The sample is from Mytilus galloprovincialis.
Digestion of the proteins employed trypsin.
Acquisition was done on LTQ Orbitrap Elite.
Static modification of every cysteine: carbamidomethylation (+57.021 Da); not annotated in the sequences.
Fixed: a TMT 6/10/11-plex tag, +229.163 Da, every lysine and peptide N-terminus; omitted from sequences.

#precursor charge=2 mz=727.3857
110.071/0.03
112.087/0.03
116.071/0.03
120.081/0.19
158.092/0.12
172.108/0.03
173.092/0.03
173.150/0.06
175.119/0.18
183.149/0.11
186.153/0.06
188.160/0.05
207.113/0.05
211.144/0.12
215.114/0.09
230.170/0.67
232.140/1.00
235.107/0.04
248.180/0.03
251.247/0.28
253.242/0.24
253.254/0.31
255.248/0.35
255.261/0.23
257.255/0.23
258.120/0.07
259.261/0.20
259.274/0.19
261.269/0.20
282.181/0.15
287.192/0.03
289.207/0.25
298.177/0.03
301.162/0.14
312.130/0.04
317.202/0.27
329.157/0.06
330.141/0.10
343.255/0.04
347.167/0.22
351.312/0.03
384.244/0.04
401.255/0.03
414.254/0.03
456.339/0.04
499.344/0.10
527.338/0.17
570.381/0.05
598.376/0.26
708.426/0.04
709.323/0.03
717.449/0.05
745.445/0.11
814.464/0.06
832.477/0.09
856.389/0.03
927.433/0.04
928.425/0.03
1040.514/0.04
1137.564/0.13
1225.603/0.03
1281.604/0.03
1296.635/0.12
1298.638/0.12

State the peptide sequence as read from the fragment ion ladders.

Precursor m/z = 727.3857, charge = 2+, neutral mass = 1452.757 Da.

y ions in order from the C-terminus, measured from water plus a proton (19.018):
y1 175.119: +156.101 = R
y2 232.140: +57.021 = G
y3 347.167: +115.027 = D
y? 709.323: +362.156 = an open gap
y? 856.389: +147.066 = F
y? 927.433: +71.044 = A
y? 1040.514: +113.081 = L/I
y? 1137.564: +97.050 = P
Beyond the last y ion, up to the whole peptide (MH+): 316.20 = S with the terminal +229.16

b-ion series, N-terminus onward, starting at 1.007 (a proton):
b1 317.202: +316.195 = S with the terminal +229.16
b2 414.254: +97.052 = P
b3 527.338: +113.084 = L/I
b4 598.376: +71.038 = A
b5 745.445: +147.069 = F
b6 832.477: +87.032 = S

Given the precursor mass, the b ion at 832.477 and the y ion at 347.167 break bonds that are 275.13 apart: a mass that would fit F + Q

These singly charged ions give only part of the sequence: SPLAFS(275.13 Da)DGR. Read L as L or I.

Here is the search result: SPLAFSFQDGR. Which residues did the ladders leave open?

Gap 275.13 -> FQ (275.127)
Calculated mass 1452.756 Da; observed 1452.757 Da.

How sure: 99%
Peak labels: imm R-NH3 at 112.09; imm F at 120.08; y1-NH3 at 158.09; y1 at 175.12; int(PL-CO) at 183.15; int(FS-CO) at 207.11; int(PL) at 211.14; y2-NH3 at 215.11; tag ion at 230.17; y2 at 232.14; int(FS) at 235.11; int(PLA) at 282.18; a1 at 289.21; b1 at 317.20; y3-H2O at 329.16; y3-NH3 at 330.14; y3 at 347.17; b2 at 414.25; a3 at 499.34; b3 at 527.34; a4 at 570.38; b4 at 598.38; y6 at 709.32; a5 at 717.45; b5 at 745.45; b6-H2O at 814.46; b6 at 832.48; y7 at 856.39; y8 at 927.43; y9 at 1040.51; y10 at 1137.56